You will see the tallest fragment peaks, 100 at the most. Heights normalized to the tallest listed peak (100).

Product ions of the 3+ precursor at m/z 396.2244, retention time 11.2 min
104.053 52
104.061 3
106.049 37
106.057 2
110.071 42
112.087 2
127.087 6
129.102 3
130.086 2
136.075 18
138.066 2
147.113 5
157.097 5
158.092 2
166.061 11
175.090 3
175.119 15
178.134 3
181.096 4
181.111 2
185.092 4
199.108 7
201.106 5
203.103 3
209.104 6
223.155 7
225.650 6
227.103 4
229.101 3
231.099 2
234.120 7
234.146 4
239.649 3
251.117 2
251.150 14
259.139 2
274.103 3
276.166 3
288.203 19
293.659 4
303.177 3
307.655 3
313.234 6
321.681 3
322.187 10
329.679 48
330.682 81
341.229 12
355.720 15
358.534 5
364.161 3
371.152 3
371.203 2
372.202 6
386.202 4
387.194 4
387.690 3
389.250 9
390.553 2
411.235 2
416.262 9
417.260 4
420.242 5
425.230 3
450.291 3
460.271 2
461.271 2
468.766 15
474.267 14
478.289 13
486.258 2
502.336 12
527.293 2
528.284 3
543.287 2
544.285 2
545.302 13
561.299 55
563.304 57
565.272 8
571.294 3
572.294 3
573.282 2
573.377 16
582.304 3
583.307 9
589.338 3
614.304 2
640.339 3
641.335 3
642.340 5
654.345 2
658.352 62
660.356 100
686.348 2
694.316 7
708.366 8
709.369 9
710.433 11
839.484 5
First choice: LHPEHALITR
Match probability: 0.70
Other candidates: LHPEHAIITR [0.20]
These differ only by I and L, which have the same mass.
Fragment annotation (top candidate): y1 at 175.119; y2 at 276.166; y3 at 389.250; y4 at 502.336; y5 at 573.377; y6 at 710.433; y6^2+ at 355.720; y7 at 839.484; y7^2+ at 420.242; y8^2+ at 468.766; y9^3+ at 358.534; b2 at 251.150; b5 at 614.304; b5^2+ at 307.655; y1-17 at 158.092; y2-17 at 259.139; y7-18^2+ at 411.235; y9-18^2+ at 528.284; a2 at 223.155; prec-17^3+ at 390.553; imm. H at 110.071; imm. R-17 at 112.087
Looks chimeric with: RALHYEIQR, charge 3, m/z 395.89; its peaks: y2 at 303.177; b3 at 341.229; y3 at 416.262; b4 at 478.289; y4 at 545.302; y5 at 708.366

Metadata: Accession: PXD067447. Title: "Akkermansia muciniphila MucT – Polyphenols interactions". The sample analysed here came from Akkermansia muciniphila ATCC BAA-835. Experimental condition: strain: MucT (ATCC BAA-835); material: cells; medium: basal medium; treatment: vehicle control; time: 21 h. Digestion: trypsin. Measured on Orbitrap Exploris 480 (HCD).